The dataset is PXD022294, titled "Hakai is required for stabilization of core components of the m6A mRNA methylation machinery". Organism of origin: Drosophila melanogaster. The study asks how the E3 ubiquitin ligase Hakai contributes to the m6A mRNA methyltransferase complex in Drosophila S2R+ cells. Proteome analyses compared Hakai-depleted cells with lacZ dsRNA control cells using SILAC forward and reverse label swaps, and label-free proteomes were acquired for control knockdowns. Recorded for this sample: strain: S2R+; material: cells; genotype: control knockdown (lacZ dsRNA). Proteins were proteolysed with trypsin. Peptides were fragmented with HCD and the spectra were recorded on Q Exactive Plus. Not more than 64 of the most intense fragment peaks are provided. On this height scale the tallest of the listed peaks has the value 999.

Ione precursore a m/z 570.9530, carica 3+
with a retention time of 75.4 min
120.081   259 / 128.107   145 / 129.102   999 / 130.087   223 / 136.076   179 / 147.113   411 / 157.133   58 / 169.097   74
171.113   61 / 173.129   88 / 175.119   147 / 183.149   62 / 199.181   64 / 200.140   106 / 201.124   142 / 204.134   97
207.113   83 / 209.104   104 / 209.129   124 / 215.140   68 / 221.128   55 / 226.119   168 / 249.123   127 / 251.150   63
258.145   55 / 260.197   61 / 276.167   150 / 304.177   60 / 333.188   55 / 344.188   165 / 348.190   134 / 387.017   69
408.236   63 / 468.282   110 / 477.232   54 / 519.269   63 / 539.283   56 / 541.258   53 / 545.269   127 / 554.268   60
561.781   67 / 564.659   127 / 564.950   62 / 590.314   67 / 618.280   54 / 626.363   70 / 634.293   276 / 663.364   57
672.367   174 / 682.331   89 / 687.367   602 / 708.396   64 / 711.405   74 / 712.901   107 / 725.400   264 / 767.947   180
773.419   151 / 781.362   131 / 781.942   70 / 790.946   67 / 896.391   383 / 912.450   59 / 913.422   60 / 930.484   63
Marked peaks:
mz,ion
120.081,F immonium
129.102,y_1-H2O
130.087,y_1-NH3
147.113,y_1
204.134,y_2
304.177,b_2
344.188,y_7^2+
348.190,y_4
408.236,y_8^2+
468.282,internal-KPIE
477.232,y_5
519.269,b_4
539.283,y_10^2+
564.950,prec-H2O^3+
590.314,y_6
634.293,b_5
682.331,b_11^2+
687.367,y_7
781.362,b_6
896.391,b_7
930.484,y_9
Assignment: RFSQDFDKPIESGGK
Chance of being right: 0.99
Runners-up: n/a
Molecular formula: C75H115N21O25; Mass error: -0.1 ppm; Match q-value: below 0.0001